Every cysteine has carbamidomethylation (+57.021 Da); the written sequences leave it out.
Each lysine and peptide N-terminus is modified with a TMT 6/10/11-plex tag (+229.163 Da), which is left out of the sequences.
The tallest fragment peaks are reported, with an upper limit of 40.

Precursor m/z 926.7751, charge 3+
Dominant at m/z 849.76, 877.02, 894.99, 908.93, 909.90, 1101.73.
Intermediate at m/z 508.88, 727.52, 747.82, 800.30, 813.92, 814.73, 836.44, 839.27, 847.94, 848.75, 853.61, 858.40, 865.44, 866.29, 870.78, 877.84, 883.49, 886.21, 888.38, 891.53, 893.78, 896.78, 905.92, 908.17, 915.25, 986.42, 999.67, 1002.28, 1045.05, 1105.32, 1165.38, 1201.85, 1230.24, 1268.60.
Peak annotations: 1268.60 = b10, 727.52 = b12^2 +QG, 1045.05 = b18^2, 1101.73 = b19^2 +L, 1165.38 = b20^2 +Q, 1230.24 = b21^2 +E
Call: EAM[Oxidation]ALDGTAYQGSSSTCILQETSL
Confidence: tentative

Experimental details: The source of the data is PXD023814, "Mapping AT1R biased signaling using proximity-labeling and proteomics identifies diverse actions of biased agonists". Source species: Homo sapiens. Experimental condition: material: cells (streptavidin-enriched proximity-labeled proteins); genotype: doxycycline-inducible AT1R-APEX overexpression; extract: biotin-streptavidin enrichment; method: TMT multiplexed labeling, Orbitrap. Protein digestion was performed with trypsin. Acquired with CID fragmentation. Fragments were measured at unit resolution, so match them within 0.5 m/z.